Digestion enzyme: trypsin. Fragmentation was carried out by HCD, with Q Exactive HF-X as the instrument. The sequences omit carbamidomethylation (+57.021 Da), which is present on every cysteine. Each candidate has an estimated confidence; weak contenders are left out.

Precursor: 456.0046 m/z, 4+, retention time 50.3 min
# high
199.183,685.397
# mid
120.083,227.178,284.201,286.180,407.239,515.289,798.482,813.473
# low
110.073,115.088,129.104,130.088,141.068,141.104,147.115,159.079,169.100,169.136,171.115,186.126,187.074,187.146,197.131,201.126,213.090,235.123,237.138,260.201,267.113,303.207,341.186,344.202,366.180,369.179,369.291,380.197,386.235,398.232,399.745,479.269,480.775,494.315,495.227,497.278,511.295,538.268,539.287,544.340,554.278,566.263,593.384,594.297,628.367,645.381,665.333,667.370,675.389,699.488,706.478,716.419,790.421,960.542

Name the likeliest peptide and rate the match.
- ADIEHVPVFPATHFIK, probability 99%

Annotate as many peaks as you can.
immonium H 110.073
immonium F 120.083
y1-H2O 129.104
y1-NH3 130.088
y1 147.115
a2 159.079
b2 187.074
y2 260.201
internal-PVF 344.202
internal-EHV 366.180
internal-IEH 380.197
y7-H2O^2 398.232
y7^2 407.239
internal-IEHV 479.269
y8^2 480.775
internal-DIEH 495.227
a5 538.268
internal-PATHF 554.278
b5 566.263
y11^2 628.367
y5 645.381
b6 665.333
internal-PATHFI 667.370
y6 716.419
y7 813.473
y8 960.542
Likely interfering peptide: LLGLPDGVK (2+, m/z 456.29): b2 227.178, b3 284.201, y3 303.207, y5 515.289, y7 685.397, y8 798.482